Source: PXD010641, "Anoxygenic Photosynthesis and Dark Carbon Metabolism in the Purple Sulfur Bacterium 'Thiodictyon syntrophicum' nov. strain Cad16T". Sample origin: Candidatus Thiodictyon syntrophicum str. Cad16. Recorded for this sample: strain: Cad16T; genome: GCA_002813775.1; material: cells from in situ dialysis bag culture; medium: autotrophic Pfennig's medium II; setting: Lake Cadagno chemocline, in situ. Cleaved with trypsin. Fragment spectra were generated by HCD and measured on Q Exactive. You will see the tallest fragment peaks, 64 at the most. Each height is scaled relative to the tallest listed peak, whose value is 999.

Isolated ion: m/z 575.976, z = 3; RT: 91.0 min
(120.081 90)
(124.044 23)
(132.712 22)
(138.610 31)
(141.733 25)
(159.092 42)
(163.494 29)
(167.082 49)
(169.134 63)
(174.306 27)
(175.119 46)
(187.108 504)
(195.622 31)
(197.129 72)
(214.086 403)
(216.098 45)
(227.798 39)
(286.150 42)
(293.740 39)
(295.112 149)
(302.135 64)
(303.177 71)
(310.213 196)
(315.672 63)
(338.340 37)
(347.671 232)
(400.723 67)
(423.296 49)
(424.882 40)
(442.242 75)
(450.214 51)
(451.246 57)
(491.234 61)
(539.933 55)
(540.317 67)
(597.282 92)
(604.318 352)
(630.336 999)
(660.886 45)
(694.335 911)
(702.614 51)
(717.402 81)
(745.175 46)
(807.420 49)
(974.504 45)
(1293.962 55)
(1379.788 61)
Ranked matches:
#1 FM[+15.9949]PVLLTTLPFM[+15.9949]QR	confident, 99%
Molecular formula: C80H128N18O20S2; Calculated monoisotopic mass: 1724.8994 Da; Matched intensity: 63%; Taxon: Candidatus Thiodictyon; Measured neutral mass: 1724.906 Da; Residues whose order the peaks leave open: F1-M2, P3-V4
Matched peaks: 630.336 (y5-CH4SO+) | 694.335 (y5+) | 604.318 (b5+) | 347.671 (y5++) | 310.213 (int PVL) | 295.112 (b2+) | 597.282 (y4+) | 120.081 (immonium F) | 717.402 (b6+) | 303.177 (y2+) | 540.317 (b5-CH4SO+) | 315.672 (y5-CH4SO++) | 491.234 (b4+) | 450.214 (y3+) | 807.420 (y6+) | 423.296 (int PVLL) | 175.119 (y1+) | 286.150 (y2-NH3+)